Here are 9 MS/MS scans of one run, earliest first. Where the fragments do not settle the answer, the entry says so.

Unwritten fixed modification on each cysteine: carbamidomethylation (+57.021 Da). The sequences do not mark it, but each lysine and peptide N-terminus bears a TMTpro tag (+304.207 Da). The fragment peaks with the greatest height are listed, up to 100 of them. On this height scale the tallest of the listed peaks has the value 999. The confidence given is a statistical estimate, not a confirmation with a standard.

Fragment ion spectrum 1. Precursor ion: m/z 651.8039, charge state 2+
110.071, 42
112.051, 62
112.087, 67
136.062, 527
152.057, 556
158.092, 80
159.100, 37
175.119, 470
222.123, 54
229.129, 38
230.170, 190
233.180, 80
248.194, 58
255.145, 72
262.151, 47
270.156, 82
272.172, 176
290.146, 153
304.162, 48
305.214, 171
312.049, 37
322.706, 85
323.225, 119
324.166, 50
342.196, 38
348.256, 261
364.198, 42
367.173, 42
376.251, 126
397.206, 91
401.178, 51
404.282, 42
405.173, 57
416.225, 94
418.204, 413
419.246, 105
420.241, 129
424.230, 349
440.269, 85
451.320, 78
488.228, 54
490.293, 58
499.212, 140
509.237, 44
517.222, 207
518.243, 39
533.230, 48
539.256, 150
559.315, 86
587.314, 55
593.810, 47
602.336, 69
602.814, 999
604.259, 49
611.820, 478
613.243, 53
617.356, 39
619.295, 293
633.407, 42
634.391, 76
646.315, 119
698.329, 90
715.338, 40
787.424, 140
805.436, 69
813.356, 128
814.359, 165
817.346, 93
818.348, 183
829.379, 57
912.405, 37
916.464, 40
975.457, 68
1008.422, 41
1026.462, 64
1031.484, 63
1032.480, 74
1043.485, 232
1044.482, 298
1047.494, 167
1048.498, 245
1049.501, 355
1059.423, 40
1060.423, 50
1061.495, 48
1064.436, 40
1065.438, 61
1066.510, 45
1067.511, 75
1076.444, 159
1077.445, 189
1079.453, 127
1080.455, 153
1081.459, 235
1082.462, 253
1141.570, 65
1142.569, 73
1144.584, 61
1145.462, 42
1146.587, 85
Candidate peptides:
- ANS[Phospho]LDNER, very strong
Modifications: phosphorylation on S3
Monoisotopic mass: 1301.5937 Da
Precursor error: -0.4 ppm
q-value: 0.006
From protein: Phosphofurin acidic cluster sorting protein 2 (Pacs2, Q3V3Q7)
Precursor neutral mass: 1301.593 Da
Interpreted peaks: imm. R-NH3 (112.087), y1-NH3 (158.092), y1 (175.119), y2 (304.162), intact tag (305.214), a1 (348.256), b1 (376.251), y3-NH3 (401.178), y3 (418.204), b2 (490.293), y4 (533.230), b3-H3PO4 (559.315), precursor-H3PO4²⁺ (602.814), y5 (646.315), y6-H3PO4 (715.338), b5-H3PO4 (787.424), y7-H3PO4 (829.379)

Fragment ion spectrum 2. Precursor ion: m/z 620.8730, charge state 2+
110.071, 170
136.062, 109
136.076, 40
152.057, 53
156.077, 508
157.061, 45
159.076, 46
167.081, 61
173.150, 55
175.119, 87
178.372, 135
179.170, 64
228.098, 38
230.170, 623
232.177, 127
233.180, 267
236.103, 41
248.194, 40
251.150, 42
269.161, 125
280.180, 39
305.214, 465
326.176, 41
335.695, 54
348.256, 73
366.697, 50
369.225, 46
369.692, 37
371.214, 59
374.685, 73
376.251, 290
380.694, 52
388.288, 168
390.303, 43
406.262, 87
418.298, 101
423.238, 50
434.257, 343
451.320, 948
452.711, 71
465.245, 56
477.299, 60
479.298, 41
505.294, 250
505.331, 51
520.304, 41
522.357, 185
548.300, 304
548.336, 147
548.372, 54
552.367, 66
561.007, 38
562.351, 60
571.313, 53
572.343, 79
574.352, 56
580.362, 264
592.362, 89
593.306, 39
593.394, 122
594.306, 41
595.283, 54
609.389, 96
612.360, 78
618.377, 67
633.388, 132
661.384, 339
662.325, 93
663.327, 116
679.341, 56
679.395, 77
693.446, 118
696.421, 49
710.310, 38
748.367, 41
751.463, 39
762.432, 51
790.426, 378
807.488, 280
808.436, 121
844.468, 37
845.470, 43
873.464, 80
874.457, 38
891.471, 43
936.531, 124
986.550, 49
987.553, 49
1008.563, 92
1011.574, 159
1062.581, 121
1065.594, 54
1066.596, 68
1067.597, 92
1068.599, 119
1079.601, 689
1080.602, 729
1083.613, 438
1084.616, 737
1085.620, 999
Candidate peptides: no confident match
Precursor neutral mass: 1239.731 Da

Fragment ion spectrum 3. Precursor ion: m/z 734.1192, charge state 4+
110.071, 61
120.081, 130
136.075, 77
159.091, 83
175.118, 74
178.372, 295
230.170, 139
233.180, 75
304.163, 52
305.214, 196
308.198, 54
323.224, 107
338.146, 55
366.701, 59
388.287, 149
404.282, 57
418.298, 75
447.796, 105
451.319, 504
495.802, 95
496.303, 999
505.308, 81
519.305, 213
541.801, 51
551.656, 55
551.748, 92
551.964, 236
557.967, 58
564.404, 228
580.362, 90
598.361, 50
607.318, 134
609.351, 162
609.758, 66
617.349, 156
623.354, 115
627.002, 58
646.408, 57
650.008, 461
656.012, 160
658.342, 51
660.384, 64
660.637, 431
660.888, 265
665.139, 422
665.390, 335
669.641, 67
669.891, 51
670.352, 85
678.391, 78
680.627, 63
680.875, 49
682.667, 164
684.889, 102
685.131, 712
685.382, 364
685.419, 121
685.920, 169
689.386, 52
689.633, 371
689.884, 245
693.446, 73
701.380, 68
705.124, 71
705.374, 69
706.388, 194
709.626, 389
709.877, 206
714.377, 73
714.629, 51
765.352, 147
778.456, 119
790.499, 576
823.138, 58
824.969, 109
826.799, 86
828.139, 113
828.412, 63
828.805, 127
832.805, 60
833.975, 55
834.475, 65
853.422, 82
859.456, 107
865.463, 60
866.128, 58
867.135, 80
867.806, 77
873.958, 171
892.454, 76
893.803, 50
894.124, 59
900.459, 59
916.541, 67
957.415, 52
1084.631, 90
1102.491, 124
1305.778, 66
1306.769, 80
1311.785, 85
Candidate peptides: unassigned
Precursor neutral mass: 2932.448 Da

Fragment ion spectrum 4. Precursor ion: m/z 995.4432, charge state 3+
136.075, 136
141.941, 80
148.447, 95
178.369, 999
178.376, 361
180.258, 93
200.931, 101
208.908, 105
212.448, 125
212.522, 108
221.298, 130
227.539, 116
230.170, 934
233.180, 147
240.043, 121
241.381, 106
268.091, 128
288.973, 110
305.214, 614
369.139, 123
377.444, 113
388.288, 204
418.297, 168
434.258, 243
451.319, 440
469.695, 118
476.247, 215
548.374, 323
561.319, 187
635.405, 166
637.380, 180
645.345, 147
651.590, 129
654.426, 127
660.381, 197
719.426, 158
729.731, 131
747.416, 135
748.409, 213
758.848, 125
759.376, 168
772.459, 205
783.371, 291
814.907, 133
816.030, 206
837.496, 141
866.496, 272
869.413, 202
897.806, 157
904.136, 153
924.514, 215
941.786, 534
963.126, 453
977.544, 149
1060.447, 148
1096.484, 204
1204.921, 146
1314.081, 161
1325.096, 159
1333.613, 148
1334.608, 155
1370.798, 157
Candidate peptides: no peptide assigned
Precursor neutral mass: 2983.308 Da

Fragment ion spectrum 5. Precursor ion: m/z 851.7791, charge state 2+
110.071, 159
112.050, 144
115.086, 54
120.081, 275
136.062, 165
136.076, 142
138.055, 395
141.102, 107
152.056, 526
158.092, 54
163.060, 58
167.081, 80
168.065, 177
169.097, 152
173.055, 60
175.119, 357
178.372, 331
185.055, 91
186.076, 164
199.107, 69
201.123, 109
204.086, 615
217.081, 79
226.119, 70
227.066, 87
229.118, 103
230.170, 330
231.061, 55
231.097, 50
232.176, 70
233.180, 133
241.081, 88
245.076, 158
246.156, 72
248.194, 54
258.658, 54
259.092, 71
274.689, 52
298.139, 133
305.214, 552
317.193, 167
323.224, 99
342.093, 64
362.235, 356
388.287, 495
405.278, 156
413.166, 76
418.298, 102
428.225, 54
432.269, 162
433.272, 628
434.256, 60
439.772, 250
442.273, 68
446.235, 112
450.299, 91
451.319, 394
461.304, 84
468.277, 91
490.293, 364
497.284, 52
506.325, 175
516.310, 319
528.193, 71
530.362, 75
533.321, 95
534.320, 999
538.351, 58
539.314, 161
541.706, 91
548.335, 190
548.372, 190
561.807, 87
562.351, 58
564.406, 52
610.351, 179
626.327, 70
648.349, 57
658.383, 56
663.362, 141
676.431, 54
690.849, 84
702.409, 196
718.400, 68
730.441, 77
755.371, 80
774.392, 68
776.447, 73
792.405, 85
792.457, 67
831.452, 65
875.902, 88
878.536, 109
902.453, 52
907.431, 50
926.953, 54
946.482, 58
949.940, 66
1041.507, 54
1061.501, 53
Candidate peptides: no confident match
Precursor neutral mass: 1701.544 Da

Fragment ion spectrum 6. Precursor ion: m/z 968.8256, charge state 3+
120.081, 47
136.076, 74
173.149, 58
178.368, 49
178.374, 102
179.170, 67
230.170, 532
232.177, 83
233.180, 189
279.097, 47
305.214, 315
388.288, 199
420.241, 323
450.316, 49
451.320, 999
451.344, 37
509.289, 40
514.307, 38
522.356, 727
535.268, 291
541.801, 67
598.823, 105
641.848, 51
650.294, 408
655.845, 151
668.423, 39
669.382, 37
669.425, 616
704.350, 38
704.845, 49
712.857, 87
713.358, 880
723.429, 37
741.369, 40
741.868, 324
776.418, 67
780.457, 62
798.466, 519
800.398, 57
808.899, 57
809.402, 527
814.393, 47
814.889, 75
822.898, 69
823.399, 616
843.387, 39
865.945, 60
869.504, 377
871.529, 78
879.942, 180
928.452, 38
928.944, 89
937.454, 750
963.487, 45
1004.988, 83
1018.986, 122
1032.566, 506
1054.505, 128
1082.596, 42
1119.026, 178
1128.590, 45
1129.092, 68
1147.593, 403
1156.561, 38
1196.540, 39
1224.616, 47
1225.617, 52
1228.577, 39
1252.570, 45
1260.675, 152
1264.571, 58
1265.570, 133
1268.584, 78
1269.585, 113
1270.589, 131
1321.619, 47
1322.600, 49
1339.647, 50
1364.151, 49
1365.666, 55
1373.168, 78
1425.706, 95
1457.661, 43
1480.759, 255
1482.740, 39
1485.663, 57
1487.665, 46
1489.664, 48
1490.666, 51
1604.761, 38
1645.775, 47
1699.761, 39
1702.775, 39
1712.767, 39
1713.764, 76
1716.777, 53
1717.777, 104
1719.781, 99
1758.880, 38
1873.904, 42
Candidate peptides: unassigned
Precursor neutral mass: 2903.455 Da

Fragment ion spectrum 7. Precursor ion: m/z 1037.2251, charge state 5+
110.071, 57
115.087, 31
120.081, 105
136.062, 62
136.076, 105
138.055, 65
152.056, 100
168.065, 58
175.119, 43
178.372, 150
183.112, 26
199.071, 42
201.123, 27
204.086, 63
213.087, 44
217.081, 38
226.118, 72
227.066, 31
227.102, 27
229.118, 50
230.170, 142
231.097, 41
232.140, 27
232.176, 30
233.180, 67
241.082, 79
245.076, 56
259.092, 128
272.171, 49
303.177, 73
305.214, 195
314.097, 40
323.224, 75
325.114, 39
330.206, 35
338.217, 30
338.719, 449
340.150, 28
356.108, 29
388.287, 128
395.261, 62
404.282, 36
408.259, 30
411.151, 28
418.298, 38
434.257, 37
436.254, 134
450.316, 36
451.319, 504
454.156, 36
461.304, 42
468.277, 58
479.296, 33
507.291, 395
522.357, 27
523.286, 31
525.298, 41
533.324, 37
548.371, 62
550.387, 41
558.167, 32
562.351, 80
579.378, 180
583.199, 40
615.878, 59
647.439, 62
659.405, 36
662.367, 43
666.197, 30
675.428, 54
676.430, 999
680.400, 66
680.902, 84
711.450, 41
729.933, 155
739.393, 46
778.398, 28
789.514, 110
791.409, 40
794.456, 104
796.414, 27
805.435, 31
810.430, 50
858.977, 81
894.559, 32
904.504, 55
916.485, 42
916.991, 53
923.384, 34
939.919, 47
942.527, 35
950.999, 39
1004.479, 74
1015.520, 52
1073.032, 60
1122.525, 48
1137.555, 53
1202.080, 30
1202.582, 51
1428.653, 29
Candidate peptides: unknown
Precursor neutral mass: 5181.089 Da

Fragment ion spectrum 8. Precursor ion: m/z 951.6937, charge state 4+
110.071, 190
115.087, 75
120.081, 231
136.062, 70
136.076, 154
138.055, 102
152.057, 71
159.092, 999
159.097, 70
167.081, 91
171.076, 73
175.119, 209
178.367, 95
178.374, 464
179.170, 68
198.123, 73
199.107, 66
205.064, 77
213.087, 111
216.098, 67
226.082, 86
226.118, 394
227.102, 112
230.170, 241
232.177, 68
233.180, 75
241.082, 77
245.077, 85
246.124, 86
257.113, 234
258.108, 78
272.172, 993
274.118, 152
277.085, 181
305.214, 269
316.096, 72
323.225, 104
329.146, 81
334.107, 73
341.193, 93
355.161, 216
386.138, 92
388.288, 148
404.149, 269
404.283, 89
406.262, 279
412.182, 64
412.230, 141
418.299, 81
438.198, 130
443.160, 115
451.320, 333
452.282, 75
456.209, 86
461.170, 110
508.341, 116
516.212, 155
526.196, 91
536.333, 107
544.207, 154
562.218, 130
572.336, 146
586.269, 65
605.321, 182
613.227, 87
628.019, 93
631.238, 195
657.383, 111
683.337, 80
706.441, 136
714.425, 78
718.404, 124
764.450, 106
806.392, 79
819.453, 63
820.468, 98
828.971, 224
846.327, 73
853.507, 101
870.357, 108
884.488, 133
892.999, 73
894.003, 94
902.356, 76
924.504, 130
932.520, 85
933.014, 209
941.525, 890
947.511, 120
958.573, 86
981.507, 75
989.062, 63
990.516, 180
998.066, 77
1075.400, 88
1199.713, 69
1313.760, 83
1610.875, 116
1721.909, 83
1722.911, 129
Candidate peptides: unidentified
Precursor neutral mass: 3802.746 Da

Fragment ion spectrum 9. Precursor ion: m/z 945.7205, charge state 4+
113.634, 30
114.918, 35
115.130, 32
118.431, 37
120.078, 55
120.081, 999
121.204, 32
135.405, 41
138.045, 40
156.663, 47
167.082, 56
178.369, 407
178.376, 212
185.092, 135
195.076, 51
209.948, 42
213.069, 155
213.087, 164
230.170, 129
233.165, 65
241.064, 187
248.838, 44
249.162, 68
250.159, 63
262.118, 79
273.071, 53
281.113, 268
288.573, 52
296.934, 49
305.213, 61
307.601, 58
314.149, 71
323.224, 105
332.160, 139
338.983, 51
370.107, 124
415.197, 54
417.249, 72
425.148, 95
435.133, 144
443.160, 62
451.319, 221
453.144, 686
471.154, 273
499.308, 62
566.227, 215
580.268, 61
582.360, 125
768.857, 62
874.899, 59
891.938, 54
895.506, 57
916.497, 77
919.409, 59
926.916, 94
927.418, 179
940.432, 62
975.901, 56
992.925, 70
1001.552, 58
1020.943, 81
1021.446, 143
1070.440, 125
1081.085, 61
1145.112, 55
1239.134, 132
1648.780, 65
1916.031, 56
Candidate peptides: no reliable match
Precursor neutral mass: 3778.853 Da

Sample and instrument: The analysed material came from Mus musculus. Experimental condition: material: pancreas tissue; extract: phosphopeptide enrichment (Fe-NTA). Proteolytic enzyme: trypsin. Measured on Orbitrap Fusion Lumos (HCD).